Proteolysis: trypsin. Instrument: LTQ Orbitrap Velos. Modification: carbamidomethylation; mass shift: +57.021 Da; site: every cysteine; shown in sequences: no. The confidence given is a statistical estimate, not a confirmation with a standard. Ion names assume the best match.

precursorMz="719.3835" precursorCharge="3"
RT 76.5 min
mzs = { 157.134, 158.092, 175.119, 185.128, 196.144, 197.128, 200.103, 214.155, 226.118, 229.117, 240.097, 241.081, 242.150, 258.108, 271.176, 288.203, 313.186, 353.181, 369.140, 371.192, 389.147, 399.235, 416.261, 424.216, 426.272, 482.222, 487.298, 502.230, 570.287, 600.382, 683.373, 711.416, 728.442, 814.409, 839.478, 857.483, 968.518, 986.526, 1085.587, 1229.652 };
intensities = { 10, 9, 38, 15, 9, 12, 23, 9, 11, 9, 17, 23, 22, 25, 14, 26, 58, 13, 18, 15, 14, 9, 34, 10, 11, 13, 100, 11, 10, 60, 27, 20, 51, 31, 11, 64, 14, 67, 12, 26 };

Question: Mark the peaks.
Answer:
157.134 a2
158.092 y1-NH3
175.119 y1
185.128 b2
200.103 AQ internal
214.155 QI-CO internal
229.117 VE internal
240.097 QE-H2O internal
242.150 QI internal
258.108 QE internal
271.176 y2-NH3
288.203 y2
313.186 b3
353.181 IQE-H2O internal
371.192 IQE internal
389.147 QEM internal
399.235 y3-NH3
416.261 y3
426.272 b4
487.298 y4
502.230 IQEM internal
600.382 y5
683.373 b6
711.416 y6-NH3
728.442 y6
814.409 b7
839.478 y7-H2O
857.483 y7
968.518 y8-H2O
986.526 y8
1085.587 y9
1229.652 y11

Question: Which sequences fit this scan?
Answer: LAQIQEMIGSVEEQLAQLR
Probability: 99%

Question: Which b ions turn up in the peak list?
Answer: b2, b3, b4, b6 and b7.

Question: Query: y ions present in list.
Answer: y1, y2, y3, y4, y5, y6, y7, y8, y9 and y11.

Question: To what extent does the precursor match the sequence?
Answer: Since the calculated m/z is 719.3842, the error works out to -0.9 ppm.